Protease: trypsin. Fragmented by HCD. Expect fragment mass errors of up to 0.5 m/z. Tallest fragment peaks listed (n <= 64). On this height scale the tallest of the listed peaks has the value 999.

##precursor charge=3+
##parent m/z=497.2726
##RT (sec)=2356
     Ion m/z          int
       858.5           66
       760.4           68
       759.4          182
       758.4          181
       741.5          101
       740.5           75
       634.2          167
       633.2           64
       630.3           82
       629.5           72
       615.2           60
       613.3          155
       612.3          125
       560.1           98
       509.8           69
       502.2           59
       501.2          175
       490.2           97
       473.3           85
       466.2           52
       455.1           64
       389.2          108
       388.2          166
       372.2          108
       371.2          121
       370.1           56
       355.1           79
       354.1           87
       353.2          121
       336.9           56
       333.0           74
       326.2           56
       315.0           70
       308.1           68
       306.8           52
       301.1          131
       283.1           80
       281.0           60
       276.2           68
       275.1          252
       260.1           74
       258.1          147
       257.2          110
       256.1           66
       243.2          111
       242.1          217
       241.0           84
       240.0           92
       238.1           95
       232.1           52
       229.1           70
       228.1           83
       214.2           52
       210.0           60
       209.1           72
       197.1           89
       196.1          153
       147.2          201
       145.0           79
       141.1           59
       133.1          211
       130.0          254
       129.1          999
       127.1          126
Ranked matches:
#1 (cam)-DKATC(cam)VEQILKK, probability 55%
#2 D(cam)KATC(cam)VEQILKK, probability 10%
#3 DK(cam)ATC(cam)VEQILKK, probability 5%
#4 other, probability 30%
Measured neutral mass: 1488.796 Da
Peak annotations, assuming the first:
m/z 129.1: y1-H2O
m/z 145.0: a1
m/z 147.2: y1
m/z 257.2: y2-H2O
m/z 258.1: y2-NH3
m/z 275.1: y2
m/z 283.1: b2-H2O
m/z 301.1: b2
m/z 388.2: y3
m/z 455.1: b4-H2O
m/z 473.3: b4
m/z 501.2: y4
m/z 502.2: y4 isotope
m/z 560.1: y9++
m/z 612.3: y5-NH3
m/z 615.2: b5-H2O
m/z 629.5: y5
m/z 633.2: b5
m/z 758.4: y6